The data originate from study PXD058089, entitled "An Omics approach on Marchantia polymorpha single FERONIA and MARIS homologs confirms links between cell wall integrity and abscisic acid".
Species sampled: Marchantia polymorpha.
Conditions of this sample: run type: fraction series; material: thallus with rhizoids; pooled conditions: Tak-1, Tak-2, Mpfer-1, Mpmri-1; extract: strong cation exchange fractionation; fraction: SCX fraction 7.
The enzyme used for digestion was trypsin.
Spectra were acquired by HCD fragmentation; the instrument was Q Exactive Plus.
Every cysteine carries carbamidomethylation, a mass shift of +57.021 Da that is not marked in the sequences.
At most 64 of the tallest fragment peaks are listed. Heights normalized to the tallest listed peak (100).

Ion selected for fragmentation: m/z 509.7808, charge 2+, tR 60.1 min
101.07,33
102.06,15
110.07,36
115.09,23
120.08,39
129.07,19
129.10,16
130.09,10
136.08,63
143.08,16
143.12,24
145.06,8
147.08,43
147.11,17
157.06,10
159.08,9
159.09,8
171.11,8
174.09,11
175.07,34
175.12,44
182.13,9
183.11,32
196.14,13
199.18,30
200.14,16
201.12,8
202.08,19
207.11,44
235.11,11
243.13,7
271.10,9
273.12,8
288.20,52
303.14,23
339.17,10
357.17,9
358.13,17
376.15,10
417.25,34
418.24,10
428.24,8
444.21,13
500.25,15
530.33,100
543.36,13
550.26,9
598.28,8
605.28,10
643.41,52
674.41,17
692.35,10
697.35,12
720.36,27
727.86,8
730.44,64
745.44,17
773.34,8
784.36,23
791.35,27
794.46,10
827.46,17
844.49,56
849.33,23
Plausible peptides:
#1 SSNSLLELR (confidence 99%)
Formula: C42H75N13O16; Cleavages seen: 7 of 8; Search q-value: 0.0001; Protein match: Uncharacterized protein (AXG93_777s1030, A0A176VRW4); Organism: Marchantia polymorpha; Order not shown by the fragments: none
Fragment annotation:
| m/z | ion |
|---|---|
| 175.12 | y1+ |
| 288.20 | y2+ |
| 417.25 | y3+ |
| 530.33 | y4+ |
| 643.41 | y5+ |
| 730.44 | y6+ |
| 844.49 | y7+ |
| 175.07 | b2+ |
| 376.15 | b4+ |
| 827.46 | y7-NH3+ |
| 157.06 | b2-H2O+ |
| 271.10 | b3-H2O+ |
| 358.13 | b4-H2O+ |
| 147.08 | a2+ |
| 102.06 | E immonium |